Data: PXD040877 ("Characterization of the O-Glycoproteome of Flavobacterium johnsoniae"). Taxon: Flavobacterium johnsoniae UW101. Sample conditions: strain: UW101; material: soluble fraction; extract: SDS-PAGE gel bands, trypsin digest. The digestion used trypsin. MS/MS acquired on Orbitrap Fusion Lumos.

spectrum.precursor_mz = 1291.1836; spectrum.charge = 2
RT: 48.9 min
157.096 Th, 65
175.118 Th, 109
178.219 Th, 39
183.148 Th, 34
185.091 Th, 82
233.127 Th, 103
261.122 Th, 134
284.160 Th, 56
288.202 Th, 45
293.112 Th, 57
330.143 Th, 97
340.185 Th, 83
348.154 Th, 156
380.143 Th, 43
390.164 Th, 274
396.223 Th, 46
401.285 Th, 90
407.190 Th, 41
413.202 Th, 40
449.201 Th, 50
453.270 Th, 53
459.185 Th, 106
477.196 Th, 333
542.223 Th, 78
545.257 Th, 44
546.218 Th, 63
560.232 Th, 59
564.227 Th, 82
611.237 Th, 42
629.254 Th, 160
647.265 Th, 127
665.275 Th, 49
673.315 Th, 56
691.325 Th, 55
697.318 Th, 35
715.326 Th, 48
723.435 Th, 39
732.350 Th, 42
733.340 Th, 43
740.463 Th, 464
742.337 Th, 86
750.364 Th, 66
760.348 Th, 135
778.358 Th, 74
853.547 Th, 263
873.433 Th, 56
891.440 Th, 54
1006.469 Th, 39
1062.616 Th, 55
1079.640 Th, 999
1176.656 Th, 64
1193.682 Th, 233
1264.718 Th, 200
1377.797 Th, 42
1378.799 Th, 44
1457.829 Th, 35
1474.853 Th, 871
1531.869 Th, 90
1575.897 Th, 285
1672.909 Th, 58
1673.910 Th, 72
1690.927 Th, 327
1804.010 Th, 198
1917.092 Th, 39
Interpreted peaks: 175.118 [y1 +R], 288.202 [y2 +I], 401.285 [y3 +I], 740.463 [y6 +PLE], 853.547 [y7 +L], 1079.640 [y9 +PE], 1193.682 [y10 +N], 1264.718 [y11 +A], 1377.797 [y12 +I], 1474.853 [y13 +P], 1575.897 [y14 +T], 1690.927 [y15 +N[+0.9840]], 1804.010 [y16 +L], 1917.092 [y17 +L], 185.091 [b2 +SP], 348.154 [b3 +Y], 477.196 [b4 +E], 564.227 [b5 +S], 665.275 [b6 +T], 778.358 [b7 +L], 891.440 [b8 +L], 1006.469 [b9 +N[+0.9840]], 723.435 [y6-NH3], 1062.616 [y9-NH3], 1176.656 [y10-NH3], 1457.829 [y13-NH3], 1672.909 [y15-H2O], 1673.910 [y15-NH3], 330.143 [b3-H2O], 459.185 [b4-H2O], 546.218 [b5-H2O], 647.265 [b6-H2O], 760.348 [b7-H2O], 873.433 [b8-H2O], 157.096 [a2], 449.201 [a4], 750.364 [a7], 233.127 [int PY-CO], 261.122 [int PY], 293.112 [int YE], 340.185 [int PEL], 380.143 [int YES], 390.164 [int PYE], 396.223 [int PIAN], 453.270 [int ELPL], 691.325 [int PYESTL], 1378.799 [y12 iso1]
Best candidate: SPYESTLLN[+0.9840]TPIANPELPLEIIR - very strong, 99%
Mods: deamidation on N9 | Monoisotopic mass: 2580.3687 Da | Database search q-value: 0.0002 | Source protein: Nickel-dependent hydrogenase, large subunit (Fjoh_3907, A5FD05) | Order not shown by the fragments: S1-P2, P15-E16, P18-E20